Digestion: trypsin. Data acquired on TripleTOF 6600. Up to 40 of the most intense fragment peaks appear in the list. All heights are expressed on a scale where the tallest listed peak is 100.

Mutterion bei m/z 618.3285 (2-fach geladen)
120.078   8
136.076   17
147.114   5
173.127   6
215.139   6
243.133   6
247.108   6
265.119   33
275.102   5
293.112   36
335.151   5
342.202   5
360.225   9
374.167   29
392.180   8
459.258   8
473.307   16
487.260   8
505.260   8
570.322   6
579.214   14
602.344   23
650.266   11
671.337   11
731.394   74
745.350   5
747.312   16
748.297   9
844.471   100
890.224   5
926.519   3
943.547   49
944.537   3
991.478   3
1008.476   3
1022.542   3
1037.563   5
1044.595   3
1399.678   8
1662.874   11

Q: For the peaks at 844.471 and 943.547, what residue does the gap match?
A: Observed 99.076, residue mass 99.068, matched to valine (V).

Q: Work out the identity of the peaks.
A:
m/z 147.114: y1+ +K
m/z 360.225: y3+ +NV
m/z 473.307: y4+ +L
m/z 602.344: y5+ +E
m/z 731.394: y6+ +E
m/z 844.471: y7+ +L
m/z 943.547: y8+ +V
m/z 293.112: b2+ +EY
m/z 392.180: b3+ +V
m/z 505.260: b4+ +L
m/z 926.519: y8-NH3+
m/z 275.102: b2-H2O+
m/z 374.167: b3-H2O+
m/z 487.260: b4-H2O+
m/z 745.350: b6-H2O+
m/z 265.119: a2+
m/z 215.139: LE-CO internal
m/z 243.133: LE internal
m/z 342.202: VLE internal
m/z 136.076: immonium Y

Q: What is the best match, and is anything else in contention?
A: EYVLEELNVK [99%]

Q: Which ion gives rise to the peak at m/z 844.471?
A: m/z 844.471: y7+, the last 7 residues (LEELNVK), charge 1+.

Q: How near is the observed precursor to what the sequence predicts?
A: We calculate m/z 618.3295, so the error is -1.7 ppm.

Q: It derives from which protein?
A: isoleucine--tRNA ligase (CEY00_Acc08963, A0A2R6R952), residues 1029 to 1038 (shared; other genes: 1).